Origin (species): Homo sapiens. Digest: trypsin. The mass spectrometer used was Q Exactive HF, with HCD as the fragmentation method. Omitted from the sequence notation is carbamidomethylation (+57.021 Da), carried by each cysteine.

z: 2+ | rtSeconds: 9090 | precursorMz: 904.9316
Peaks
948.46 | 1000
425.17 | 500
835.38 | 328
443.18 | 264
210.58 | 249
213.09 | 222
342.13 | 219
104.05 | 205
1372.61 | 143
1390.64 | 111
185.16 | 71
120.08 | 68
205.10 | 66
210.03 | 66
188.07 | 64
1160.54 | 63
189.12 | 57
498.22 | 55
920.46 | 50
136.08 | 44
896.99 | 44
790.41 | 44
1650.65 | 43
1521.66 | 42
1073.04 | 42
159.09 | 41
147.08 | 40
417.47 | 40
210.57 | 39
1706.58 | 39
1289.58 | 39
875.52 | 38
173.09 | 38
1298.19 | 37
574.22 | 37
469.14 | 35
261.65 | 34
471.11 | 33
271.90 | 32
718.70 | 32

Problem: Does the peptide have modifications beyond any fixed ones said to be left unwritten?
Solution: No reportable modification.

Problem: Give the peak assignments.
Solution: 189.12 (y2) | 835.38 (b6) | 948.46 (b7) | 1160.54 (b9) | 1289.58 (b10) | 1390.64 (b11) | 1521.66 (b12) | 1372.61 (b11-H2O) | 920.46 (a7) | 213.09 (int(PD)) | 342.13 (int(PDE)) | 443.18 (int(PDET)) | 574.22 (int(PDETM)) | 104.05 (M immonium) | 120.08 (F immonium)

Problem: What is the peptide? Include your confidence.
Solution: RCFIEEIPDETMVIG (0.99)

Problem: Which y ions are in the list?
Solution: y2.

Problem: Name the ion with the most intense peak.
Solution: m/z 948.46 represents b7, namely the first 7 residues (RCFIEEI), charge 1+.